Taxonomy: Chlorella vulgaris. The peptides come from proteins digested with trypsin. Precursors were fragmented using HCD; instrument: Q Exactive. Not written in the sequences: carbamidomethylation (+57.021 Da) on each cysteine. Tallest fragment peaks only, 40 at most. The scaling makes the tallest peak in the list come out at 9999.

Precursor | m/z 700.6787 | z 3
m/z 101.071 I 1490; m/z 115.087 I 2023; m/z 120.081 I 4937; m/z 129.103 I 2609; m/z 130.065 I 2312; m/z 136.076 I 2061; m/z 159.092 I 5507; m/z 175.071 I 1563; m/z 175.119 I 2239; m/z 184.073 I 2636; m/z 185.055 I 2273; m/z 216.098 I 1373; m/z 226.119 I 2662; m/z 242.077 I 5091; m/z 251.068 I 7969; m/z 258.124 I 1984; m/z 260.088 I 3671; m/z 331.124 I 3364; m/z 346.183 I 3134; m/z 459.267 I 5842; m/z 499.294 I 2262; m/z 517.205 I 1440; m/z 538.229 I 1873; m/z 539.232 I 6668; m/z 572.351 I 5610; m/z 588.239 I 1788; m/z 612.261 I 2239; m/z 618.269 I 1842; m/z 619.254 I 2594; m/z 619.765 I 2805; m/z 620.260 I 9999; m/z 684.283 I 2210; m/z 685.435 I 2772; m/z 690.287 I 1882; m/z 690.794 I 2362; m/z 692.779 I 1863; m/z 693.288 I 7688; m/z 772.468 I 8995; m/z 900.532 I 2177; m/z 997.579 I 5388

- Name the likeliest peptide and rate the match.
  DSGAWAWTNNPQSLLINGR
Confidence in the match: 0.99
Could also be: n/a

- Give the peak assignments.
  101.071: immonium Q, 159.092: immonium W, 175.071: a2+, 175.119: y1+, 185.055: b2-H2O+, 216.098: int(TN), 226.119: int(PQ), 242.077: b3-H2O+, 258.124: int(AW), 260.088: b3+, 331.124: b4+, 346.183: y3+, 459.267: y4+, 499.294: y9++, 517.205: b5+, 572.351: y5+, 588.239: b6+, 685.435: y6+, 772.468: y7+, 900.532: y8+, 997.579: y9+